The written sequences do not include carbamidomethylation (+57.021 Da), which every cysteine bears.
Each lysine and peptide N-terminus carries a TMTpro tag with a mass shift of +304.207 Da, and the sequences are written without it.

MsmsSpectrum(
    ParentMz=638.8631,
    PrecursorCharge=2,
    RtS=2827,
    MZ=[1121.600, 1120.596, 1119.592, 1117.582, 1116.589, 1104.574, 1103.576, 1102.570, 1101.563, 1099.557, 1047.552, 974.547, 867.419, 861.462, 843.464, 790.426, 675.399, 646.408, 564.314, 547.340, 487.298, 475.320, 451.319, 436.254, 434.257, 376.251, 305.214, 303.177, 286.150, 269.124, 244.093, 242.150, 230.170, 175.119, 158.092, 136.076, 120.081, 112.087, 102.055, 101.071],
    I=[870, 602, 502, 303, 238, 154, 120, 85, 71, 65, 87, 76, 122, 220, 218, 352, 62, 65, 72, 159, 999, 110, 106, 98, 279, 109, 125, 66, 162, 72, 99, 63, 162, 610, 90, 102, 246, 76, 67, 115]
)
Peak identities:
175.119	y1
303.177	y2
487.298	y4
843.464	y7
434.257	b1
547.340	b2
675.399	b3
790.426	b4
861.462	b5
974.547	b6
158.092	y1-NH3
286.150	y2-NH3
242.150	int(IQ)
244.093	int(QD)
101.071	Imm-Q
102.055	Imm-E
112.087	Imm-R-NH3
305.214	cleaved tag
Possible sequences:
* EIQDALQR - 99%
Modified residues: only the fixed ones
Precursor error: +0.7 ppm
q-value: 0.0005
Precursor neutral mass: 1275.712 Da
Stretches of unproven order: none

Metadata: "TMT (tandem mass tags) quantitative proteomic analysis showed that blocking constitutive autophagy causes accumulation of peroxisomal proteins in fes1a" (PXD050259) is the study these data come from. Species of origin: Arabidopsis thaliana. Sample conditions: material: seedlings; medium: MS solid medium. Enzymatic digestion was performed using trypsin. Run on Q Exactive HF, fragmented with HCD.